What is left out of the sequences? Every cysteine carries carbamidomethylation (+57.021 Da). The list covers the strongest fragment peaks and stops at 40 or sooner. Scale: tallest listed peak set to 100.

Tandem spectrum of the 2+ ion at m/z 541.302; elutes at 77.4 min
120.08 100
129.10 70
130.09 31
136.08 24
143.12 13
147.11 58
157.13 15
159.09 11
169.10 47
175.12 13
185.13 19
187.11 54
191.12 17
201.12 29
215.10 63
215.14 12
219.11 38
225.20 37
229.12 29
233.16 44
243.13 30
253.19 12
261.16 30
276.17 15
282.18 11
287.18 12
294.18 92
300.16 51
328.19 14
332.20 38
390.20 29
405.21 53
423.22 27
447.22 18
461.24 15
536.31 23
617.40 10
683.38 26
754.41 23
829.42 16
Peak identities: 120.08: immonium F, 129.10: y1-H2O, 130.09: y1-NH3, 147.11: y1, 157.13: int(LA-CO), 185.13: int(LA), 187.11: a2, 191.12: int(AF-CO), 201.12: int(DL-CO), 215.10: b2, 219.11: int(AF), 229.12: int(DL), 233.16: int(FI-CO), 243.13: int(IE), 261.16: int(FI), 276.17: y2-H2O, 294.18: y2, 300.16: int(DLA), 328.19: b3, 332.20: int(LAF), 390.20: int(FIE), 405.21: y3-H2O, 423.22: y3, 447.22: int(DLAF), 461.24: int(AFIE), 536.31: y4, 683.38: y5, 754.41: y6
Candidates, best first:
  VDLAFIEFK - 0.99
Molecular formula: C53H80N10O14
Calculated monoisotopic mass: 1080.5855 Da
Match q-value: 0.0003
Protein match: TPR domain protein (TDE_1125, Q73NM7)
Residues: 79-87
Observed mass: 1080.589 Da
Order taken from the database: V1-D2

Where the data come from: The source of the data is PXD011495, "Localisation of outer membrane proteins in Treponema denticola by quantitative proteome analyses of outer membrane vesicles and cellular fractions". Sample: Treponema denticola ATCC 35405. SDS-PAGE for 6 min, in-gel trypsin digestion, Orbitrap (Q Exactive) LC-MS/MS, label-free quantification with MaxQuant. Conditions of this sample: strain: ATCC 35405. Cleavage enzyme: trypsin. Precursors were fragmented using HCD; instrument: Q Exactive.